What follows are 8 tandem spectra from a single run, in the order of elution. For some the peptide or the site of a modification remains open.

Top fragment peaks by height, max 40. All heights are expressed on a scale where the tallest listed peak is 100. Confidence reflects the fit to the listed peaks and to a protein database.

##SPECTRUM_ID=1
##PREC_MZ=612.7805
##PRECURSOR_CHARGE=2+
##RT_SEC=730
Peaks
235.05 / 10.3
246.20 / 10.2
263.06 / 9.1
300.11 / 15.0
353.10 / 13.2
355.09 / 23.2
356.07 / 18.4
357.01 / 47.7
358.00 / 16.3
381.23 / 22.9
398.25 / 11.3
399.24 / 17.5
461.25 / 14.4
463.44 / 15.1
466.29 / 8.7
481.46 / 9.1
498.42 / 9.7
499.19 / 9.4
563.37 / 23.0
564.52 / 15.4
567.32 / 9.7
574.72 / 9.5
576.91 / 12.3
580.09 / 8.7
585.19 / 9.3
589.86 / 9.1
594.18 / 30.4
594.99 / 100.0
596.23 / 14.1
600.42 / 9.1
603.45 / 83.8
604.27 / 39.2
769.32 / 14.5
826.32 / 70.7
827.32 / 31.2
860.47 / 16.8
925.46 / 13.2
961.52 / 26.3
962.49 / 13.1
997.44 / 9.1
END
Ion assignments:
246.20 y2 +AR
466.29 y4 +GM[Dioxidation]
567.32 y5 +T
769.32 y7 +DS
826.32 y8 +G
925.46 y9 +V
463.44 y9(2+)
300.11 b3 +EVA
399.24 b4 +V
381.23 b4-H2O
603.45 prec-H2O(2+)
827.32 y8+i
Plausible peptides:
* EVAVGDSTGM[Dioxidation]AR, 85%
Modified residues: dioxidation on M10
Mass error: +1.0 ppm
Cleavages seen: 6 of 11
Order not fixed by the main ion series: E1-A3, D6-S7, G9-M10, A11-R12

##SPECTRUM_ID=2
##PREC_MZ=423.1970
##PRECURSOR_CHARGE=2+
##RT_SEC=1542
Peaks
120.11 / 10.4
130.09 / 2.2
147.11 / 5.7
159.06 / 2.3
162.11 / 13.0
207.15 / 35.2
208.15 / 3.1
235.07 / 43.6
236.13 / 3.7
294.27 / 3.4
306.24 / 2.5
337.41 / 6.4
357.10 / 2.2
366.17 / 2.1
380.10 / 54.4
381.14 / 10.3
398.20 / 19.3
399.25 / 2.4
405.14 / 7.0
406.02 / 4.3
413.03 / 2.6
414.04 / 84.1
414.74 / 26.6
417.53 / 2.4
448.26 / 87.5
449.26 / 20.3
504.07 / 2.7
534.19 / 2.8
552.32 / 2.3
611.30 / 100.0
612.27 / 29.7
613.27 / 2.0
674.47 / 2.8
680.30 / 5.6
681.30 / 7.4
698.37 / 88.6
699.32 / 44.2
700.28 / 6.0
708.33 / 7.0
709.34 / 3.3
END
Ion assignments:
147.11 y1 +K
294.27 y2 +F
448.26 y4 +PG
611.30 y5 +M[Dioxidation]
306.24 y5(2+)
698.37 y6 +S
235.07 b2 +FS
398.20 b3 +M[Dioxidation]
552.32 b5 +PG
130.09 y1-NH3
680.30 y6-H2O
380.10 b3-H2O
534.19 b5-H2O
207.15 a2
414.04 prec-H2O(2+)
381.14 b3-H2O+i
399.25 b3+i
449.26 y4+i
612.27 y5+i
Plausible peptides:
* FSM[Dioxidation]PGFK, 90%
Modified residues: dioxidation on M3
Mass error: +0.6 ppm
Cleavages seen: 5 of 6
Order not fixed by the main ion series: P4-G5

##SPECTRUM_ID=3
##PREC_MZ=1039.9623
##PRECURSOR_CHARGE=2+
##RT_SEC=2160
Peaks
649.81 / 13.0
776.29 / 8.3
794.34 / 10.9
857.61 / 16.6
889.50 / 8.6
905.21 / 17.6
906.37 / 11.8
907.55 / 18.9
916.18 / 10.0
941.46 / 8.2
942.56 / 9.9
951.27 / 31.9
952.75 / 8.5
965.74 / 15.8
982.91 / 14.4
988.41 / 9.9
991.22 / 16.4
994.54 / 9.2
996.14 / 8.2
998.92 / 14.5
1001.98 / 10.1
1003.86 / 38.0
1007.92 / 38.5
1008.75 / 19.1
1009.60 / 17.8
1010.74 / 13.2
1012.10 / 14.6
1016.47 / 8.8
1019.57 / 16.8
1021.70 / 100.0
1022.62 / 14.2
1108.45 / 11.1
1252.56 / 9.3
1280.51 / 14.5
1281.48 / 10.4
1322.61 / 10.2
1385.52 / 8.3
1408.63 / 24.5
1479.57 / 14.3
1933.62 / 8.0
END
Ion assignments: no assignments
Plausible peptides: not identified

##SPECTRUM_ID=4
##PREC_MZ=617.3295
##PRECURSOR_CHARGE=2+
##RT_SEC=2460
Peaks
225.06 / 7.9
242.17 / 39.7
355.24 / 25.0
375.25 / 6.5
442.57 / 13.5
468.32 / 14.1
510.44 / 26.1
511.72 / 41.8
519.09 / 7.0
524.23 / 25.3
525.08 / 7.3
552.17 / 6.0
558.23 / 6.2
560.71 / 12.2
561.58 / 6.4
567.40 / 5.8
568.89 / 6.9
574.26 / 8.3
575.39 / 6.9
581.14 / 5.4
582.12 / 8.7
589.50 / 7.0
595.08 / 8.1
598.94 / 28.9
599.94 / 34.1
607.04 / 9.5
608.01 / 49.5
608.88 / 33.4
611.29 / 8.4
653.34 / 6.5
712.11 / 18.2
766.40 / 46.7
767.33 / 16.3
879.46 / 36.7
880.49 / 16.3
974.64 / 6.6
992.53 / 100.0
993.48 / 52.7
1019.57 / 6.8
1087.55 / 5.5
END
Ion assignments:
375.25 y3 +LDK
766.40 y6 +NNM[Dioxidation]
879.46 y7 +I
992.53 y8 +L
560.71 y9(2+) +Q
242.17 b2 +IQ
355.24 b3 +L
468.32 b4 +I
1087.55 b9
974.64 y8-H2O
225.06 b2-NH3
608.01 prec-H2O(2+)
767.33 y6+i
880.49 y7+i
993.48 y8+i
Plausible peptides:
* IQLINNM[Dioxidation]LDK, 90%
Modified residues: dioxidation on M7
Mass error: +0.8 ppm
Cleavages seen: 6 of 9
Order not fixed by the main ion series: N5-M7, L8-D9

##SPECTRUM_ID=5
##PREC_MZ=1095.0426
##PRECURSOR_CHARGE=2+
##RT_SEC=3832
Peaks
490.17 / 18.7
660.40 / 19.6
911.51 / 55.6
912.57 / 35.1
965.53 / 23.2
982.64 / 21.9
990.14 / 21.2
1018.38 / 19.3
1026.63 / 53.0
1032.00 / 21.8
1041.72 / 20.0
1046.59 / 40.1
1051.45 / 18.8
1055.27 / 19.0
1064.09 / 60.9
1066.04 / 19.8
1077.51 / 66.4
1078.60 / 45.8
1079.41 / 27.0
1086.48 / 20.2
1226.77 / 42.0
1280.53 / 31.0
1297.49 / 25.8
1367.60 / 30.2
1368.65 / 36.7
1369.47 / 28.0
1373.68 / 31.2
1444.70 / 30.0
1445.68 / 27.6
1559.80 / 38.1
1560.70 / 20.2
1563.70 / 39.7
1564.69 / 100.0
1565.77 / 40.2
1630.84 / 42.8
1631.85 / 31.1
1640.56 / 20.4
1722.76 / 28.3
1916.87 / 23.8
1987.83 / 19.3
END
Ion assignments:
490.17 y4
660.40 y6 +AV
1367.60 y12
1563.70 y14 +PV
Plausible peptides:
* ILLQGTPVAQM[Dioxidation]TEDAVDAER, 40%

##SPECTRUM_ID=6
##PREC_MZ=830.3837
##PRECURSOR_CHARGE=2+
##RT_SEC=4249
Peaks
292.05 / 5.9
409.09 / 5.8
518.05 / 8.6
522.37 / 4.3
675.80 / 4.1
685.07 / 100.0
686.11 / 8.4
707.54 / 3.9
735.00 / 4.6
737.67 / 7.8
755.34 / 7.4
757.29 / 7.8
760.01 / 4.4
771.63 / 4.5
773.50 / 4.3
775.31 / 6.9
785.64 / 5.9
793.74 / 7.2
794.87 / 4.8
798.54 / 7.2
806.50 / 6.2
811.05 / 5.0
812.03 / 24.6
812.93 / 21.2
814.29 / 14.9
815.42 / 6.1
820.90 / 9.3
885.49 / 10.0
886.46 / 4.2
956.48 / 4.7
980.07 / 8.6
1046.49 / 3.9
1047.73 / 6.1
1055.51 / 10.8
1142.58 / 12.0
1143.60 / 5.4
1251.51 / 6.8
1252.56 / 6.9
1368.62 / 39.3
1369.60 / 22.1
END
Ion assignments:
409.09 y3 +FDK
522.37 y4 +L
814.29 y6 +EY
885.49 y7 +A
1055.51 y9 +GL
1142.58 y10 +S
1368.62 y12 +PE
685.07 y12(2+)
292.05 b3 +M[Dioxidation]GA
518.05 b5 +PE
775.31 b8 +SGL
1251.51 b12
675.80 y12-H2O(2+)
757.29 b8-H2O
815.42 y6+i
886.46 y7+i
1143.60 y10+i
1369.60 y12+i
Plausible peptides:
* M[Dioxidation]GAPESGLAEYLFDK, 90%
Modified residues: dioxidation on M1
Mass error: +1.8 ppm
Cleavages seen: 7 of 14
Order not fixed by the main ion series: M1-A3, P4-E5, G7-L8, E10-Y11, F13-K15

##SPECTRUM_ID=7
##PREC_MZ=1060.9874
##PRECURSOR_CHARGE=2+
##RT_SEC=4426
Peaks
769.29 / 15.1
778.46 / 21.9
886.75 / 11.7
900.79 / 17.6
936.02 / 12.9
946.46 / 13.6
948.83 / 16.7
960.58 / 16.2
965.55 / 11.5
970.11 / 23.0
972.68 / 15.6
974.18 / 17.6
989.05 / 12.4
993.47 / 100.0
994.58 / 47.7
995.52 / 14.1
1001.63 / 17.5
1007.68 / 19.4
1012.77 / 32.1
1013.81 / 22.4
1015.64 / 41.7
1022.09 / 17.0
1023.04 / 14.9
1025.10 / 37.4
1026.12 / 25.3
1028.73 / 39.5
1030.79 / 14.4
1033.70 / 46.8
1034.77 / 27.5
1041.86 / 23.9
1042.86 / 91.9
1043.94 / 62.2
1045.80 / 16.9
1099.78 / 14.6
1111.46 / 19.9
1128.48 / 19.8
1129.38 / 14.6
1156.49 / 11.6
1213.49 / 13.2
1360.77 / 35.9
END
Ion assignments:
993.47 y8
1156.49 y9 +Y
1213.49 y10 +G
965.55 b9
1128.48 b10 +Y
1111.46 b10-NH3
994.58 y8+i
1129.38 b10+i
Plausible peptides:
* ADAIYNM[Oxidation]IGYPNFIM[Dioxidation]DPK, 35%

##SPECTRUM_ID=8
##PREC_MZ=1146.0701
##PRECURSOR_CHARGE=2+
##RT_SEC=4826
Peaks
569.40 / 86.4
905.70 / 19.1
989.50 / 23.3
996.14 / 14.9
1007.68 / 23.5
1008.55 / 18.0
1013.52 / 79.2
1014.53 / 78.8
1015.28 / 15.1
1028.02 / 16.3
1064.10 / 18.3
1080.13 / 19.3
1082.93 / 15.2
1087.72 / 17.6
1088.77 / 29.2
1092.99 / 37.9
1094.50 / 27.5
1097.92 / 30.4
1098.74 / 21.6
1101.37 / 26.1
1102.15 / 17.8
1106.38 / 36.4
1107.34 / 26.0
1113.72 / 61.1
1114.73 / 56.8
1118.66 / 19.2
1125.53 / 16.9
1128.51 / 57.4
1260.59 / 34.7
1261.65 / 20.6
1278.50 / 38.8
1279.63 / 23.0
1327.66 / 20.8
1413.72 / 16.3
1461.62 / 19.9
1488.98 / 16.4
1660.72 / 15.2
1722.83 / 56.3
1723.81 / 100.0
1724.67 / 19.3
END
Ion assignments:
569.40 y5
1013.52 y9
1094.50 b11
1278.50 b13 +AI
1722.83 b17
1260.59 b13-H2O
1261.65 b13-H2O+i
1279.63 b13+i
Plausible peptides:
* GTEAAGAM[Oxidation]FLEAIPM[Oxidation]SIPPEVK, 35%

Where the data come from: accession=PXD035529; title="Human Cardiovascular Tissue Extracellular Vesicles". Recorded for this sample: organism: Homo sapiens; material: carotid artery tissue extracellular vesicles. The protease here was trypsin. Measured on Orbitrap Fusion Lumos (CID). Low-resolution MS/MS; allow 0.5 m/z on fragment masses.